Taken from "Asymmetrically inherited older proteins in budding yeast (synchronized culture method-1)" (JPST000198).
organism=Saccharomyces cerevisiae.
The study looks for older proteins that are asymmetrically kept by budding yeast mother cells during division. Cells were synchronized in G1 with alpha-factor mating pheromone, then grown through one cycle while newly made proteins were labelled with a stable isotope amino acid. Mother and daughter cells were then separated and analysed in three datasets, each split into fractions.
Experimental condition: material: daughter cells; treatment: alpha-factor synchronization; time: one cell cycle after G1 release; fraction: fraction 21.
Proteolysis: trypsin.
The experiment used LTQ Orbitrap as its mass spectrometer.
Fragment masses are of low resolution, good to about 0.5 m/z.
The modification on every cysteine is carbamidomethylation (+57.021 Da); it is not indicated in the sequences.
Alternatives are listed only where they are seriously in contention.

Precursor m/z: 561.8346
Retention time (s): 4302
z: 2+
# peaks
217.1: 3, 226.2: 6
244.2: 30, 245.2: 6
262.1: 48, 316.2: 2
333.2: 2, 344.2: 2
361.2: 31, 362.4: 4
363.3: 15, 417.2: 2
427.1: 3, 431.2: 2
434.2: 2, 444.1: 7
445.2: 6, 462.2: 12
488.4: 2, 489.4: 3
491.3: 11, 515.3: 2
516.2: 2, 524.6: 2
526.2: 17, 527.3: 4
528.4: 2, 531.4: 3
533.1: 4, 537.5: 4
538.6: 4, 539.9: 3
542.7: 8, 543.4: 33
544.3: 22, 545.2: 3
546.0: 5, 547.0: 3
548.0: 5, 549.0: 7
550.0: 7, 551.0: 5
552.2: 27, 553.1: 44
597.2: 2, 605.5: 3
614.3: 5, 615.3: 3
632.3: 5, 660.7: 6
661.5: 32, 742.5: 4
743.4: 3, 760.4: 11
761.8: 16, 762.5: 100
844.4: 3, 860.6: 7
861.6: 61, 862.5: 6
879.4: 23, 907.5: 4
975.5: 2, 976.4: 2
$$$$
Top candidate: FNVTVAQLPK[Label:13C(6)]
Certainty: very strong
Molecular formula: C46[13C]6H85N13O14 | Precursor error: +0.6 ppm | Cleavages seen: 5 of 9 | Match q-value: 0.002 | From protein: CDP-diacylglycerol--serine O-phosphatidyltransferase (CHO1, P08456) | Location: 192-201 | Species: Saccharomyces cerevisiae
Marked peaks:
244.2	b2-H2O
262.1	b2
333.2	a3
344.2	b3-NH3
361.2	b3
363.3	y3
434.2	a4
462.2	b4
491.3	y4
553.1	p-H2O^2
614.3	b6-H2O
632.3	b6
661.5	y6
760.4	b7
762.5	y7
861.6	y8
862.5	y8 13C